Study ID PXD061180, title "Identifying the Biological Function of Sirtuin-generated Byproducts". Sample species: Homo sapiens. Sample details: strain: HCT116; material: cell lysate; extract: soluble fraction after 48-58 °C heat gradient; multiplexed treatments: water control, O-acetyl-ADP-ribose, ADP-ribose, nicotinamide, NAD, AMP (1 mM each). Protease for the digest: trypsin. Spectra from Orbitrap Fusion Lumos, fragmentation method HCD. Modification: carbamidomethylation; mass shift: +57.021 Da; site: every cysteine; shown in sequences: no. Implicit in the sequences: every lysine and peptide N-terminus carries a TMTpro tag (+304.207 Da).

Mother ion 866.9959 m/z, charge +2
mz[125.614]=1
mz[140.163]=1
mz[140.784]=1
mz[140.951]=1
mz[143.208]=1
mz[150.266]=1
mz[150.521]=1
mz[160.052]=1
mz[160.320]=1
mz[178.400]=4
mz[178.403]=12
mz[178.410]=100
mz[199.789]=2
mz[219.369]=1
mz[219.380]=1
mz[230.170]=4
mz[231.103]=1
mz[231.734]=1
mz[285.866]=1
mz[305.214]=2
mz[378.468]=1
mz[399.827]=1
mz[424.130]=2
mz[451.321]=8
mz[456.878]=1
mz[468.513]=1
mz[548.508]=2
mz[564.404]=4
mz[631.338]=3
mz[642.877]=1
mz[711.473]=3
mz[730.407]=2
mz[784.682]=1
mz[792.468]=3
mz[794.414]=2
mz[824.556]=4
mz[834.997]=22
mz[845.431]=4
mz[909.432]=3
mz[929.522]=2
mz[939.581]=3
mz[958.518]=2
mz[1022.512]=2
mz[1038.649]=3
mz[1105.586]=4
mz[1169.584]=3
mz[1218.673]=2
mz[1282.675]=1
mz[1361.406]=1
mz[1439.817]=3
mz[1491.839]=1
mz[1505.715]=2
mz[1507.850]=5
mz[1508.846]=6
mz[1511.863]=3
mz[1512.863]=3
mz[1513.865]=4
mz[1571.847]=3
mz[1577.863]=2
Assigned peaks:
- 451.321: y1
- 564.404: y2
- 711.473: y3
- 824.556: y4
- 939.581: y5
- 1038.649: y6
- 909.432: b5
- 1022.512: b6
- 1169.584: b7
- 1282.675: b8
- 631.338: b3-CH4SO
- 730.407: b4-CH4SO
- 845.431: b5-CH4SO
- 958.518: b6-CH4SO
- 1105.586: b7-CH4SO
- 1218.673: b8-CH4SO
- 834.997: precursor-CH4SO 2+
- 305.214: intact tag
Best match: M(ox)QDVDLFIK, very likely, 90%
Monoisotopic mass: 1731.9726 Da; Precursor mass error: +2.7 ppm; Matched intensity: 28%; Bonds covered: 6 of 8; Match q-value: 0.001; From protein: O-phosphoseryl-tRNA(Sec) selenium transferase (SEPSECS, Q9HD40); Residues: 444-452; Neutral mass: 1731.977 Da